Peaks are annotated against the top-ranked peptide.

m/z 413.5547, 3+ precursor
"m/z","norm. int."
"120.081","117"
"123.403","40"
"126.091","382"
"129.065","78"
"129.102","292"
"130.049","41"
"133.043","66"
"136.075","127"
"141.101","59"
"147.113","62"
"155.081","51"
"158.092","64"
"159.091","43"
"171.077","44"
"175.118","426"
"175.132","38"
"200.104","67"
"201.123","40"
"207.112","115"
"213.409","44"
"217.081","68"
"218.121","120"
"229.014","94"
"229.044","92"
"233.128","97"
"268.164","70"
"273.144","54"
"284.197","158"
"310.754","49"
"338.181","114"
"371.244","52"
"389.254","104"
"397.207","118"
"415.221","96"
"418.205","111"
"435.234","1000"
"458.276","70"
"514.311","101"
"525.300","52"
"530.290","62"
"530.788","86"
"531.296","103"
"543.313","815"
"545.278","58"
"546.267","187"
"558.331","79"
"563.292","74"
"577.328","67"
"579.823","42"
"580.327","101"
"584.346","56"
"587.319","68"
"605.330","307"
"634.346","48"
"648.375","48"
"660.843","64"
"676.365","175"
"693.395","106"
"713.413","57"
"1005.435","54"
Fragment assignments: y3 = 435.23 | y1 = 175.12 | b5 = 605.33 | y4-NH3 = 546.27 | b6 = 676.37 | Imm-Y = 136.08 | y3^2 = 218.12 | Imm-F = 120.08 | y2 = 338.18 | y3-NH3 = 418.21 | b3 = 389.25 | y4 = 563.29 | b4-H2O = 458.28 | b5-H2O = 587.32 | int SE = 217.08 | int AQ = 200.10 | y1-NH3 = 158.09 | y4-H2O = 545.28 | b3-H2O = 371.24 | int IS = 201.12
Sequence: KFISEAQPYR 0.99
PTMs: none
Theoretical neutral mass: 1237.6455 Da
Intensity explained: 45%
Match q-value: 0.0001
Measured neutral mass: 1237.642 Da
Residues whose order the peaks leave open: K1-I3, S4-E5

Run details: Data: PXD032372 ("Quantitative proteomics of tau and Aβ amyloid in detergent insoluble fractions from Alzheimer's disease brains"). The sample was taken from Homo sapiens. The sample: material: frontal cortex; clinical group: Alzheimer's disease. The digesting enzyme was trypsin. Fragmentation was carried out by HCD, with Orbitrap Eclipse as the instrument.